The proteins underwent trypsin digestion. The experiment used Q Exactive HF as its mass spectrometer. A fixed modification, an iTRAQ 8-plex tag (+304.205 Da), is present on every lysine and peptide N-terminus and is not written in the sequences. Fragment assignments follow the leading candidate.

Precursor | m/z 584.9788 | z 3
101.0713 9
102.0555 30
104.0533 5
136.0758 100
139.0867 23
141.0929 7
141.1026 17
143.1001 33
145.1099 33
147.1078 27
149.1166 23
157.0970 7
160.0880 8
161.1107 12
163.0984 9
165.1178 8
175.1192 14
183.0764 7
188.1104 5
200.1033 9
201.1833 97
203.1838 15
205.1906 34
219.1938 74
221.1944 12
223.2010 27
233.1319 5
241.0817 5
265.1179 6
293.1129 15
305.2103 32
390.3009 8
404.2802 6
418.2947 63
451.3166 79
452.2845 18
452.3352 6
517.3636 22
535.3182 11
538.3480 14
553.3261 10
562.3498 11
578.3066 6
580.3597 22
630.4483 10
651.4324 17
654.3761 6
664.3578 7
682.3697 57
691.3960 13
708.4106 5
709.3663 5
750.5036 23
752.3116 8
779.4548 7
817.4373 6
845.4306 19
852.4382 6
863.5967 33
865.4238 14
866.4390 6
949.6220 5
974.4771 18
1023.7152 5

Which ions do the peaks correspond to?
| m/z | ion |
|---|---|
| 451.3166 | y1 +K |
| 580.3597 | y2 +E |
| 708.4106 | y3 +Q |
| 779.4548 | y4 +A |
| 452.2845 | b1 +F |
| 553.3261 | b2 +T |
| 682.3697 | b3 +E |
| 845.4306 | b4 +Y |
| 974.4771 | b5 +E |
| 562.3498 | y2-H2O |
| 691.3960 | y3-NH3 |
| 535.3182 | b2-H2O |
| 664.3578 | b3-H2O |
| 654.3761 | a3 |
| 817.4373 | a4 |
| 101.0713 | Q immonium |
| 102.0555 | E immonium |
| 136.0758 | Y immonium |
| 305.2103 | whole tag |

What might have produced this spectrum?
FTEYEAQEK (confidence 99%)

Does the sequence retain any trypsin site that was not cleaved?
Missed sites: 0.

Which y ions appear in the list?
y1, y2, y3 and y4.

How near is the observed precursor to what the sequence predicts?
Calc. m/z 584.9803, error -2.6 ppm.